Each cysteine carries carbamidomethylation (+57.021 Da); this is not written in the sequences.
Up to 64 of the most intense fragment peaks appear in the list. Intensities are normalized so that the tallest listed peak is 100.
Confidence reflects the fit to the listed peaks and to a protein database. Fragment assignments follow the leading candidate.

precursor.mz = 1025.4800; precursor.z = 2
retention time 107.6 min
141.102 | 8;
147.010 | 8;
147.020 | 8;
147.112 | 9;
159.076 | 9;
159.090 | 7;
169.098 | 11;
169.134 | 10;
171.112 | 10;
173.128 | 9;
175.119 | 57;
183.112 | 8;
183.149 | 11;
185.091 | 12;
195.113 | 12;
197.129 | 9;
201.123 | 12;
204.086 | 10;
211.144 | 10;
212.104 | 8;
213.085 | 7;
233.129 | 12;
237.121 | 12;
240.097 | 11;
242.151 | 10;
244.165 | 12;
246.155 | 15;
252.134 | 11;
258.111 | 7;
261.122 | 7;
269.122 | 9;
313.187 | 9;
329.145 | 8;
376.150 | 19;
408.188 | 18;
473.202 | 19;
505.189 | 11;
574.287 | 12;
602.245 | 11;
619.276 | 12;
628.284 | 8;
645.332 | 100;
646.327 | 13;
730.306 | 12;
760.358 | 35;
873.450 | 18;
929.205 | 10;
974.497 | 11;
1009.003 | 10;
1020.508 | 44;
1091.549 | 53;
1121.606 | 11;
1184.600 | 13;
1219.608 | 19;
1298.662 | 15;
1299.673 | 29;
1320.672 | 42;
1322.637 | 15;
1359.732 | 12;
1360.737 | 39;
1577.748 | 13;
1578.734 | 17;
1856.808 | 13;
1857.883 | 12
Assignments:
y6 645.33
y1 175.12
y10 1091.55
y9 1020.51
y7 760.36
int(PYD) 376.15
y11 1219.61
b4 473.20
y8 873.45
y2 246.16
y14 1577.75
b6 730.31
int(PY-28) 233.13
b2 195.11
y5 574.29
b5 602.25
int(PYDE) 505.19
int(AQE) 329.15
int(PY) 261.12
Interpretation: PPYDEQTQAFIDAAQEAR
Est. probability: 99%
Alternatives: nothing close
Modified residues: none; Formula: C89H132N24O32; Monoisotopic mass: 2048.9439 Da; Share of listed intensity explained: 46%; Bond coverage: 13 of 17; Source protein: Glucosidase 2 subunit beta (PRKCSH, P14314); Species: Homo sapiens; Precursor neutral mass: 2048.945 Da; Order not fixed by the main ion series: Y3-D4, A14-E16

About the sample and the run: The sample originates from Homo sapiens. Cryosections lysed in urea/ammonium bicarbonate, reduced, alkylated, trypsin digested; SCX microspin fractionation with KCl step elution (0–500 mM), C18 desalting; nano-LC C18 50 cm 3 h gradient, Q Exactive top10 DDA HCD. Conditions of this sample: material: lymph node metastasis tissue; clinical group: metastatic melanoma; extract: tryptic peptides, SCX fractionated; method: nano-LC C18, Q Exactive top10 DDA; fraction: SCX fraction 100 mM KCl. Frag. method: HCD.